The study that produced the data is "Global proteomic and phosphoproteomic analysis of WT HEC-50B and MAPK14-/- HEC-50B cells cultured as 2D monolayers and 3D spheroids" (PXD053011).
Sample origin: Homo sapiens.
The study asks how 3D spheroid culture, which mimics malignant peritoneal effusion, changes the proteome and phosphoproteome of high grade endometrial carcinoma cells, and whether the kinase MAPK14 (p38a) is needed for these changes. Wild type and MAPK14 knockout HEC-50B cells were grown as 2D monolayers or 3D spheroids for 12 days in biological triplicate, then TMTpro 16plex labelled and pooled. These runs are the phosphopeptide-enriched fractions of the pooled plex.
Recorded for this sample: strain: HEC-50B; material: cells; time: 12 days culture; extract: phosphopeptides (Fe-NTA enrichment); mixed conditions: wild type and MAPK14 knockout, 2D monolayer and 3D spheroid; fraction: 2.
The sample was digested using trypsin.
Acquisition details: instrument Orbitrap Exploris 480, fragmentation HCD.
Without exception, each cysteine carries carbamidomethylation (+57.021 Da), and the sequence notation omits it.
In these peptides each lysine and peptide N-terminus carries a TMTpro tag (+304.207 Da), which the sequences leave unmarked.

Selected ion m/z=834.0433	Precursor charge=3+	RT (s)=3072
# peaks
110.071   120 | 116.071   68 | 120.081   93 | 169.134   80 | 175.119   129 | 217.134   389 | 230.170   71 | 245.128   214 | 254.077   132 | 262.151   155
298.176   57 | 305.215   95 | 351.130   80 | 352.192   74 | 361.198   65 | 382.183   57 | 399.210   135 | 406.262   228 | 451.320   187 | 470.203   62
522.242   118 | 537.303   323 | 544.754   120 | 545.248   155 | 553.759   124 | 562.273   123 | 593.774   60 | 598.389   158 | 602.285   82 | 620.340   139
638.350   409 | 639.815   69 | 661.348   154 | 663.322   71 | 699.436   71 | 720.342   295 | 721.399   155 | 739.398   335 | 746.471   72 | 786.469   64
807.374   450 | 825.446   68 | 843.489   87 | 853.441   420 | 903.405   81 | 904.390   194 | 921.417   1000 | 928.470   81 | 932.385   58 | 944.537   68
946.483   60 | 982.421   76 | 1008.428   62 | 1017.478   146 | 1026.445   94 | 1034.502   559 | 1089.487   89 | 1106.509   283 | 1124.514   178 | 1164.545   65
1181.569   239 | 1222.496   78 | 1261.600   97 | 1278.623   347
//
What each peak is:
* 110.071 = imm(H)
* 120.081 = imm(F)
* 175.119 = y1
* 217.134 = int(PF-CO)
* 245.128 = int(PF)
* 262.151 = y2
* 305.215 = intact tag
* 382.183 = y3-NH3
* 399.210 = y3
* 406.262 = b1
* 537.303 = b2
* 545.248 = y4-NH3
* 562.273 = y4
* 620.340 = b3-H2O
* 638.350 = b3
* 639.815 = y11++
* 663.322 = y5
* 720.342 = y6
* 739.398 = b4
* 807.374 = y7
* 825.446 = a5
* 853.441 = b5
* 903.405 = y8-H2O
* 904.390 = y8-NH3
* 921.417 = y8
* 982.421 = y17++
* 1017.478 = y9-NH3
* 1034.502 = y9
* 1124.514 = b8-H3PO4
* 1164.545 = y10-NH3
* 1181.569 = y10
* 1222.496 = b8
* 1261.600 = y11-NH3
* 1278.623 = y11
Rank 1: TMTTNSS[Phospho]DPFLNSGTYHSR
Est. probability: 60%
Other possibilities: TMTTNS[Phospho]SDPFLNSGTYHSR, 40%
Source protein: Transcriptional coactivator YAP1 (YAP1, P46937)
Protein positions: 376-394